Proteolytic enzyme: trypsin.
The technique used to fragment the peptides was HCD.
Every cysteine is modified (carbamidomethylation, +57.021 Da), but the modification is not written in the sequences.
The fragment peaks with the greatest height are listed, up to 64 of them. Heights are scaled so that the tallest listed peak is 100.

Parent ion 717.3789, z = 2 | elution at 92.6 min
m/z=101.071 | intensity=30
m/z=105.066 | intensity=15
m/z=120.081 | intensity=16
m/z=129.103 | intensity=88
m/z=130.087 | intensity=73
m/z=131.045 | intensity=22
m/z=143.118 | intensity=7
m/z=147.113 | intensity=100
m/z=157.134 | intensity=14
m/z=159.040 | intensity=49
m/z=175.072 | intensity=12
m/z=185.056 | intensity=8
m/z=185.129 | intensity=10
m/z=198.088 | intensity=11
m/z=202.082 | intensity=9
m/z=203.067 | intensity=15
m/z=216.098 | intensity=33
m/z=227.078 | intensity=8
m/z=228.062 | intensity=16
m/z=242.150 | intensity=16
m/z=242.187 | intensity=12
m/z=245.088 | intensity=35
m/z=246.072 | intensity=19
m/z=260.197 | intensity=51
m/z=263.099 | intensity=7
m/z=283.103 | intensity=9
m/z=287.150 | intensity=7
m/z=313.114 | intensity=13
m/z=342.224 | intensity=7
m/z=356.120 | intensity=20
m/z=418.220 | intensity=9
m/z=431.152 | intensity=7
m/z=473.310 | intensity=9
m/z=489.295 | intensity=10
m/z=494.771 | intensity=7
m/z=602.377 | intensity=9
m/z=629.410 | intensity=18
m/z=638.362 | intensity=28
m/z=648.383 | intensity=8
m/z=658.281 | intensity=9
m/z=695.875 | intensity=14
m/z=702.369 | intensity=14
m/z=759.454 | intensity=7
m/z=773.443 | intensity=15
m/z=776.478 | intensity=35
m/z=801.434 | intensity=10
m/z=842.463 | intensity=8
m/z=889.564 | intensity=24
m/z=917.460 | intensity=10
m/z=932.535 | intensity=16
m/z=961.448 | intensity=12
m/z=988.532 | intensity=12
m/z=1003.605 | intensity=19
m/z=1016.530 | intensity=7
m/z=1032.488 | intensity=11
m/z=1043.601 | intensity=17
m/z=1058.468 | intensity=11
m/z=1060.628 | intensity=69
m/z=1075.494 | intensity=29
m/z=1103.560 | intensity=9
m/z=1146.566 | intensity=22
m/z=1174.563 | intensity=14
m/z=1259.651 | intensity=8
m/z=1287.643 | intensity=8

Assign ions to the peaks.
y1 +K at 147.113, y2 +L at 260.197, y4 +NV at 473.310, y5 +R at 629.410, y6 +F at 776.478, y7 +L at 889.564, y8 +N at 1003.605, y9 +G at 1060.628, y11++ +SQ at 638.362, b1 +[Carbamyl]-D at 159.040, b2 +S at 246.072, b4 +QG at 431.152, b6 +NL at 658.281, b8 +FR at 961.448, b9 +N at 1075.494, b10 +V at 1174.563, b11 +L at 1287.643, y1-H2O at 129.103, y1-NH3 at 130.087, y2-H2O at 242.187, y6-NH3 at 759.454, y9-NH3 at 1043.601, b2-H2O at 228.062, b3-H2O at 356.120, b9-NH3 at 1058.468, a1 at 131.045, a10 at 1146.566, a11 at 1259.651, internal SQ-H2O at 198.088, internal SQ at 216.098, internal FRN at 418.220, imm(Q) at 101.071, imm(F) at 120.081

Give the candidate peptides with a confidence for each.
[Carbamyl]-DSQGNLFRNVLK - 90%

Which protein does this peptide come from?
Fructose-bisphosphate aldolase B (Aldob, Q91Y97), residues 88 to 99.

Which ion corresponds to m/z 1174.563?
m/z 1174.563 is labelled b10, which refers to the first 10 residues (DSQGNLFRNV), charge 1+.

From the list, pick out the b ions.
b1, b2, b4, b6, b8, b9, b10 and b11.

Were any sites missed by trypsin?
missed=1; after R8.